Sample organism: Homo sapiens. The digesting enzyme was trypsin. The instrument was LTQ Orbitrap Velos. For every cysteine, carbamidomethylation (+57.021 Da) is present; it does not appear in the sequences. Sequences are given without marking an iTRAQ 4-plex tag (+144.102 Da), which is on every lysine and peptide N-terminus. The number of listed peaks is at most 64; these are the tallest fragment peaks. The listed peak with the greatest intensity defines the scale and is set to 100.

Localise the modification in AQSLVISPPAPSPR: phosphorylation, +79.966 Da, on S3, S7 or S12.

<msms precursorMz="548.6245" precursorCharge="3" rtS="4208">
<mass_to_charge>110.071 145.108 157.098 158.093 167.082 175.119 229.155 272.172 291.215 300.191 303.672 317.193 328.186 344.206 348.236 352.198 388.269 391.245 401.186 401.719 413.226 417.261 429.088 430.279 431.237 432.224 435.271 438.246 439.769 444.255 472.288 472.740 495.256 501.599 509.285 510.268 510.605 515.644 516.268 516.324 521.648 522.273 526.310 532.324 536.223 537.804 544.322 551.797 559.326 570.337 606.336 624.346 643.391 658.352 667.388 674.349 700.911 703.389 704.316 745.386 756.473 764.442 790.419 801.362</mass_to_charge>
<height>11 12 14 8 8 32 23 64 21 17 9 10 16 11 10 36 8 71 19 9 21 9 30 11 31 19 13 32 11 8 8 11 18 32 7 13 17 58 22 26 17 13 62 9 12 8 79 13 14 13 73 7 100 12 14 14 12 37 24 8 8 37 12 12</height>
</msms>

Modification site S12, peptide AQSLVISPPAPS[Phospho]PR. y7^2 at 401.186, y6 at 704.316 and y7 at 801.362 can be explained by S12 but not by S7. b3 at 431.237, b4 at 544.322 and b5 at 643.391 can be matched with the modification on S12, but not with it on S3.

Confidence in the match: very strong
Ions assigned: 145.108 = tag ion; 158.093 = y1-17; 175.119 = y1; 272.172 = y2; 300.191 = internal-SLV; 303.672 = y6-98^2; 344.206 = b2; 352.198 = y7-98^2; 401.186 = y7^2; 413.226 = b3-18; 431.237 = b3; 438.246 = y4-98; 509.285 = y5-98; 516.324 = a4; 526.310 = b4-18; 536.223 = y4; 544.322 = b4; 606.336 = y6-98; 643.391 = b5; 703.389 = y7-98; 704.316 = y6; 756.473 = b6; 790.419 = y8-98; 801.362 = y7